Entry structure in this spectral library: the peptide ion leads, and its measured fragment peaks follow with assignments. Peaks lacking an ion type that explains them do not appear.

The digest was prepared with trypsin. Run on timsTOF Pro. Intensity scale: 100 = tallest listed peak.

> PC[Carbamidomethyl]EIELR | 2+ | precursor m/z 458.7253
1. <peak mz="262.0838" i="3"/> int(C[Carbamidomethyl]E-CO)
2. <peak mz="288.1992" i="19"/> y2
3. <peak mz="290.0777" i="10"/> int(C[Carbamidomethyl]E)
4. <peak mz="387.1288" i="5"/> b3
5. <peak mz="401.6867" i="3"/> y6-NH3++
6. <peak mz="417.2427" i="19"/> y3
7. <peak mz="513.2925" i="4"/> y4-NH3
8. <peak mz="530.3209" i="30"/> y4
9. <peak mz="532.2036" i="10"/> int(C[Carbamidomethyl]EIE)
10. <peak mz="641.3593" i="8"/> y5-H2O
11. <peak mz="659.3627" i="67"/> y5
12. <peak mz="742.3296" i="4"/> b6
13. <peak mz="801.3850" i="3"/> y6-H2O
14. <peak mz="802.3742" i="6"/> y6-NH3
15. <peak mz="819.3925" i="100"/> y6
Certainty: 0.99

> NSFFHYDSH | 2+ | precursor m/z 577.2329
1. <peak mz="349.1425" i="25"/> b3
2. <peak mz="358.1311" i="99"/> y3
3. <peak mz="511.2094" i="26"/> y8-H2O++
4. <peak mz="521.1962" i="68"/> y4
5. <peak mz="640.2358" i="43"/> y5-H2O
6. <peak mz="658.2485" i="100"/> y5
7. <peak mz="911.3542" i="48"/> b7
8. <peak mz="952.3791" i="35"/> y7
Certainty: 0.99

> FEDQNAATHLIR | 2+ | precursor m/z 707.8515
1. <peak mz="288.2071" i="28"/> y2
2. <peak mz="538.3448" i="21"/> y4
3. <peak mz="560.7903" i="22"/> y10-H2O++
4. <peak mz="569.7921" i="100"/> y10++
5. <peak mz="612.2947" i="19"/> b11-NH3++
6. <peak mz="625.8118" i="31"/> y11-NH3++
7. <peak mz="634.3188" i="33"/> y11++
8. <peak mz="639.3817" i="32"/> y5
9. <peak mz="699.3398" i="30"/> precursor-NH3++
10. <peak mz="699.8414" i="44"/> precursor-NH3++ 13C
11. <peak mz="705.2804" i="22"/> b6
12. <peak mz="710.4246" i="96"/> y6
13. <peak mz="776.3232" i="16"/> b7
14. <peak mz="781.4631" i="63"/> y7
15. <peak mz="895.4984" i="47"/> y8
16. <peak mz="1121.5537" i="19"/> y10-NH3
17. <peak mz="1138.5768" i="32"/> y10
Certainty: 0.99

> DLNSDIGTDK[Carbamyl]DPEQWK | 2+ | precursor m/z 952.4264
1. <peak mz="317.1034" i="8"/> int(NSD)
2. <peak mz="333.1865" i="12"/> y2
3. <peak mz="430.1898" i="18"/> b4
4. <peak mz="461.2535" i="10"/> y3
5. <peak mz="528.1875" i="13"/> b5-NH3
6. <peak mz="545.2119" i="48"/> b5
7. <peak mz="640.2859" i="9"/> b6-H2O
8. <peak mz="641.2662" i="8"/> b6-NH3
9. <peak mz="658.2942" i="44"/> b6
10. <peak mz="687.3382" i="100"/> y5
11. <peak mz="715.3090" i="18"/> b7
12. <peak mz="772.8426" i="9"/> y13-NH3++
13. <peak mz="802.3660" i="24"/> y6
14. <peak mz="816.3710" i="11"/> b8
15. <peak mz="838.3732" i="10"/> y14++
16. <peak mz="943.9230" i="40"/> precursor-NH3++
17. <peak mz="973.4597" i="12"/> y7
18. <peak mz="1088.4861" i="10"/> y8
19. <peak mz="1217.5155" i="8"/> b11
20. <peak mz="1246.5587" i="27"/> y10
Certainty: 0.90